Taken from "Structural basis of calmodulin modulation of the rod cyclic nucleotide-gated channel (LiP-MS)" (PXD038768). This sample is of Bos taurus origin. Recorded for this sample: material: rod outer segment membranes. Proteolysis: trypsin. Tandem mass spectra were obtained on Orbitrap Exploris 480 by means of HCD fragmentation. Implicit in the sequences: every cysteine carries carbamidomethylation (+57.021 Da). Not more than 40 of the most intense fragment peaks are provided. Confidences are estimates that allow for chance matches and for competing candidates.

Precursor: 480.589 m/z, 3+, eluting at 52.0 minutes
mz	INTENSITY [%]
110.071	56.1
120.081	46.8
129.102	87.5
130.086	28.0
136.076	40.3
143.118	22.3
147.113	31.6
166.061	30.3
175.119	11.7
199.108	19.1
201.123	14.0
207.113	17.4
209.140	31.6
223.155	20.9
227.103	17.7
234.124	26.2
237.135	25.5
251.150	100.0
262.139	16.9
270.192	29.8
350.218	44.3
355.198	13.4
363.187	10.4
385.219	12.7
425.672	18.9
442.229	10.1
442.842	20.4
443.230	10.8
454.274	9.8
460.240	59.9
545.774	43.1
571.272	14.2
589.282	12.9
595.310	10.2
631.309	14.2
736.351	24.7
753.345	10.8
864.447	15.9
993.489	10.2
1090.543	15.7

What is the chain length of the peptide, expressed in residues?
Number of residues: 12.

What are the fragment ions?
b2 251.150 | y1-H2O 129.102 | y4 460.240 | H immonium 110.071 | F immonium 120.081 | b3 350.218 | y9 2+ 545.774 | y1 147.113 | internal HV-CO 209.140 | y1-NH3 130.086 | internal HV 237.135 | y6 736.351 | a2 223.155 | internal PT 199.108 | internal PE 227.103 | y2 262.139 | y7 864.447 | y9 1090.543 | y5-H2O 571.272 | internal PEKFE 631.309 | internal PEK 355.198 | y5 589.282 | y3 363.187 | y8 993.489 | y10 2+ 595.310 | y4-H2O 442.229

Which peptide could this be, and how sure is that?
LHVPEKFEPTDK, firm